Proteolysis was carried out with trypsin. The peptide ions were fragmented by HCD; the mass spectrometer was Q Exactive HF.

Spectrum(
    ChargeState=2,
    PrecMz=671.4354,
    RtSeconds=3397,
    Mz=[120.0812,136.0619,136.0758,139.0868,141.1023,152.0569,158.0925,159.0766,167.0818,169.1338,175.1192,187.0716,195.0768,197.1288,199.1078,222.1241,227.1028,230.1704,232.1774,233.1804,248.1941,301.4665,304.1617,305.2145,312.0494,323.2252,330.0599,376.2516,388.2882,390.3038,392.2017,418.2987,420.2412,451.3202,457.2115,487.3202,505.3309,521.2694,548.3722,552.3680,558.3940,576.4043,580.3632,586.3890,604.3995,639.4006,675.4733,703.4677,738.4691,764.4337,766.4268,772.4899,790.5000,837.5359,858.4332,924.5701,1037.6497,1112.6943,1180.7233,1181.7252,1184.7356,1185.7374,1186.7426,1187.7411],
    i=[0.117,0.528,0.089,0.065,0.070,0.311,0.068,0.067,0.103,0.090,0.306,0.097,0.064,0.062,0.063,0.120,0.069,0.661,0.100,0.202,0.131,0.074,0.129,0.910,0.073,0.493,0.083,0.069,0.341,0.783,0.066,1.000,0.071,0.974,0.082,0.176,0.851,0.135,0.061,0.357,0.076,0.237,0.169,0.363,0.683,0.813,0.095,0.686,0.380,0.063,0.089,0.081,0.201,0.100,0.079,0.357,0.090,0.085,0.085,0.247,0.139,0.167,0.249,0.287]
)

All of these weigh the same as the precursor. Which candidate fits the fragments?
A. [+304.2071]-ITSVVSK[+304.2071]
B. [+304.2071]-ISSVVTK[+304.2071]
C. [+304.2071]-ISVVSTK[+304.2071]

Candidate C, [+304.2071]-ISVVSTK[+304.2071].

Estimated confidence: confident, 99%
Peak annotations:
418.2987: b_1
451.3202: y_1
305.2145: tag ion
505.3309: b_2
639.4006: y_3
390.3038: a_1
703.4677: b_4
604.3995: b_3
738.4691: y_4
586.3890: b_3-18
924.5701: y_6
552.3680: y_2
576.4043: a_3
790.5000: b_5
487.3202: b_2-18
837.5359: y_5
675.4733: a_4
772.4899: b_5-18